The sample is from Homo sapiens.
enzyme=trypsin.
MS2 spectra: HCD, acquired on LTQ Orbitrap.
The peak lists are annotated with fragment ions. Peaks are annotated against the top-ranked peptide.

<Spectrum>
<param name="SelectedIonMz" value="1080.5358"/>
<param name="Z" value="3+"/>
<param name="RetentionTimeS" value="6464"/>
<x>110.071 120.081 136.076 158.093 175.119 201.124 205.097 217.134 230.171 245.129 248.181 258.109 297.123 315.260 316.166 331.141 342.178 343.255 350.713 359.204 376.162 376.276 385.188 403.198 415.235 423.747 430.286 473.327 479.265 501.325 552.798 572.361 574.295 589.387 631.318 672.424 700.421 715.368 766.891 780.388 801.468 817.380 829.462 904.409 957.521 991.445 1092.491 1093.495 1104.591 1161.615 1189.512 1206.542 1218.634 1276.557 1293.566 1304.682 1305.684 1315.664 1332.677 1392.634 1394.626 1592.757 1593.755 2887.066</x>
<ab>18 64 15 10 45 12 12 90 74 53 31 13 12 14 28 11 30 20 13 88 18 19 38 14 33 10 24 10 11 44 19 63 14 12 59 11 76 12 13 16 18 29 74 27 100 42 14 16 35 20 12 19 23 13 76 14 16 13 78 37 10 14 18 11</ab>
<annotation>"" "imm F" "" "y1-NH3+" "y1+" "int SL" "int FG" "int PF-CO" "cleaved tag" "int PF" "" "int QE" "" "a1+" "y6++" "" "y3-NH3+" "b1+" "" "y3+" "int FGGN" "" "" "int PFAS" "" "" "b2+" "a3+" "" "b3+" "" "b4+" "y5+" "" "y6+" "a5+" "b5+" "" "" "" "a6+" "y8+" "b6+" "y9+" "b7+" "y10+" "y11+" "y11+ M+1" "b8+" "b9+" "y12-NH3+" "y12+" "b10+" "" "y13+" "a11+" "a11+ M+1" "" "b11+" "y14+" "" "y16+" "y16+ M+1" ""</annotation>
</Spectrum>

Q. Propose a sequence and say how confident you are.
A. (+229.16)-LSAAQEQFGGNPFASLVSNTSSGEGSQPSR
Conf.: 99%
Other candidates: none found

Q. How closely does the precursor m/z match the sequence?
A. The theoretical m/z is 1080.5304, which gives an error of +5.0 ppm.

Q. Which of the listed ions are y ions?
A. y1, y3, y5, y6, y8, y9, y10, y11, y12, y13, y14 and y16.